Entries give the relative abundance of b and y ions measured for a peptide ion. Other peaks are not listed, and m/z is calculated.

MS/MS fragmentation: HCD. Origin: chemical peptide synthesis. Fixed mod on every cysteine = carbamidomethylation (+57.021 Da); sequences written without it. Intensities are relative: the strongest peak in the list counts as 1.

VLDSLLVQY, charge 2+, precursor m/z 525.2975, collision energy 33
182.081 [1.000] = y1+
213.160 [0.210] = b2+
310.140 [0.170] = y2+
328.187 [0.150] = b3+
415.219 [0.190] = b4+
528.303 [0.490] = b5+
641.387 [0.360] = b6+

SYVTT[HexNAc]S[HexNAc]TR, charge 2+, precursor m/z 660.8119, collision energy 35
175.119 [1.000] = y1+
251.103 [0.900] = b2+
276.167 [0.200] = y2+
350.171 [0.600] = b3+
566.278 [0.200] = y3+
870.405 [0.600] = y4+
971.453 [0.800] = y5+
1070.521 [0.300] = y6+

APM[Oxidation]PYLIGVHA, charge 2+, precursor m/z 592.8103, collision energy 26
169.097 [0.080] = b2+
227.114 [0.200] = y2+
316.133 [0.090] = b3+
326.182 [0.020] = y3+
383.204 [0.120] = y4+
413.185 [0.010] = b4+
435.248 [0.050] = y8++
496.288 [0.090] = y5+
508.765 [0.270] = y9++
548.286 [0.120] = b10++
557.292 [0.600] = y10++
576.249 [0.020] = b5+
609.372 [0.070] = y6+
689.333 [0.020] = b6+
772.435 [0.060] = y7+
802.417 [0.030] = b7+
859.438 [0.030] = b8+
869.488 [1.000] = y8+
958.507 [0.100] = b9+
1016.523 [0.190] = y9+

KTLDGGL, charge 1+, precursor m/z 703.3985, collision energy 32
132.102 [0.090] = y1+
189.123 [0.100] = y2+
230.150 [0.120] = b2+
246.145 [0.190] = y3+
343.234 [0.310] = b3+
361.172 [0.300] = y4+
458.261 [1.000] = b4+
474.256 [0.290] = y5+
515.282 [0.160] = b5+
572.304 [0.240] = b6+
575.304 [0.210] = y6+

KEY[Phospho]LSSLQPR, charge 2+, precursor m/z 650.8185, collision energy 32
175.119 [0.110] = y1+
258.145 [0.110] = b2+
272.172 [0.740] = y2+
400.230 [0.320] = y3+
501.174 [0.190] = b3+
513.314 [0.180] = y4+
586.771 [0.050] = y9++
600.346 [0.430] = y5+
614.259 [0.190] = b4+
687.378 [1.000] = y6+
701.291 [0.090] = b5+
788.323 [0.060] = b6+
800.462 [0.600] = y7+
901.407 [0.130] = b7+
1029.465 [0.240] = b8+
1043.492 [0.890] = y8+
1172.535 [0.700] = y9+

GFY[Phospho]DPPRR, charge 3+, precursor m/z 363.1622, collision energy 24
175.119 [0.030] = y1+
205.097 [0.040] = b2+
214.640 [0.030] = y3++
263.166 [1.000] = y4++
428.273 [0.040] = y3+
442.195 [0.070] = y6++
448.127 [0.050] = b3+
563.154 [0.060] = b4+

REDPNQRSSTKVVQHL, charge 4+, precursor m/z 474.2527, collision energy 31
132.102 [0.070] = y1+
269.161 [0.298] = y2+
286.151 [0.018] = b2+
298.182 [0.070] = y5++
362.229 [0.035] = y6++
397.219 [0.088] = y3+
401.178 [1.000] = b3+
448.720 [0.035] = b7++
466.908 [0.123] = b12+++
496.288 [0.281] = y4+
498.611 [0.614] = y13+++
535.752 [0.070] = b9++
536.953 [0.035] = y14+++
542.617 [0.035] = b14+++
586.276 [0.316] = b10++
588.303 [0.298] = b15+++
650.324 [0.456] = b11++
698.886 [0.035] = y12++
699.858 [0.053] = b12++
813.421 [0.018] = b14++

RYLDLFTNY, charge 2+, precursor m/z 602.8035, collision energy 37
182.081 [0.140] = y1+
296.124 [0.080] = y2+
320.172 [0.020] = b2+
397.172 [0.010] = y3+
433.256 [0.050] = b3+
455.245 [0.030] = b7++
548.283 [1.000] = b4+
661.367 [0.720] = b5+
808.435 [0.370] = b6+
909.483 [0.080] = b7+
1023.526 [0.100] = b8+

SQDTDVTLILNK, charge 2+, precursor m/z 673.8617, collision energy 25
147.113 [0.050] = y1+
216.098 [0.560] = b2+
261.156 [0.140] = y2+
331.125 [0.190] = b3+
374.240 [0.310] = y3+
432.173 [0.070] = b4+
487.324 [0.160] = y4+
547.199 [0.070] = b5+
600.408 [0.090] = y5+
646.268 [0.050] = b6+
701.456 [0.300] = y6+
747.316 [0.020] = b7+
800.524 [0.150] = y7+
860.400 [0.040] = b8+
915.551 [0.230] = y8+
973.484 [0.060] = b9+
1016.599 [0.290] = y9+
1086.568 [0.020] = b10+
1131.626 [1.000] = y10+

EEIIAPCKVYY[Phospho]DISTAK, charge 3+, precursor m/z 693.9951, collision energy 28
147.113 [0.060] = y1+
218.150 [0.050] = y2+
259.092 [0.310] = b2+
319.198 [0.020] = y3+
372.177 [0.140] = b3+
406.230 [0.050] = y4+
485.261 [0.070] = b4+
519.314 [0.070] = y5+
520.720 [0.020] = y8++
556.298 [0.050] = b5+
714.317 [0.090] = y11++
762.844 [1.000] = y12++
798.362 [0.760] = y13++
854.904 [0.270] = y14++
877.370 [0.060] = y7+
911.446 [0.140] = y15++
1040.434 [0.130] = y8+
1139.502 [0.160] = y9+
1267.597 [0.040] = y10+

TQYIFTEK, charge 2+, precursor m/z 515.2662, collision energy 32
147.113 [0.110] = y1+
230.114 [0.600] = b2+
276.155 [0.130] = y2+
319.181 [0.020] = y5++
377.203 [0.340] = y3+
393.177 [0.100] = b3+
506.261 [0.110] = b4+
524.271 [0.570] = y4+
637.356 [0.300] = y5+
800.419 [1.000] = y6+
928.477 [0.050] = y7+

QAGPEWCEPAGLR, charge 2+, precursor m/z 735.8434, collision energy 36
175.119 [0.230] = y1+
200.103 [0.130] = b2+
257.124 [0.060] = b3+
288.203 [0.030] = y2+
345.224 [0.100] = y3+
416.262 [0.040] = y4+
513.314 [1.000] = y5+
607.785 [0.040] = y10++
636.296 [0.020] = y11++
642.357 [0.300] = y6+
802.388 [0.880] = y7+
988.467 [0.750] = y8+
1117.510 [0.180] = y9+
1214.562 [0.190] = y10+
1271.584 [0.360] = y11+
1342.621 [0.040] = y12+